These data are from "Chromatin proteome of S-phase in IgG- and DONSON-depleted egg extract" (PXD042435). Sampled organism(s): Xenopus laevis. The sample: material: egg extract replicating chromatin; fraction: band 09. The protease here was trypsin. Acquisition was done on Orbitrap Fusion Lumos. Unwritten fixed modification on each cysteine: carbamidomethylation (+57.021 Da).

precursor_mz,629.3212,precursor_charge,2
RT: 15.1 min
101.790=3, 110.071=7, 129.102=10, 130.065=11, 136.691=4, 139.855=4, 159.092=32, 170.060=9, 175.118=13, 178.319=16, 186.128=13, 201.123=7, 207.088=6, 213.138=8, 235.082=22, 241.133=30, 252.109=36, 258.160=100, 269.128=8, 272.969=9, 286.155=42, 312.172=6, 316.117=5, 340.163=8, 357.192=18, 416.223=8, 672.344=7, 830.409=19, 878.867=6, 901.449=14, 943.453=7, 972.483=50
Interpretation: WVAAGTGAQGPSR (99%)
Modified residues: none
Calculated monoisotopic mass: 1256.6262 Da
Mass error: +1.3 ppm
Intensity explained: 56%
Cleavages seen: 6 of 12
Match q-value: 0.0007
Order not fixed by the main ion series: W1-V2, G5-T6, G7-Q9, G10-S12
Annotation:
159.092,immonium W
175.118,y1
258.160,a2
286.155,b2
357.192,b3
416.223,y4
672.344,y7
830.409,y9
901.449,y10
972.483,y11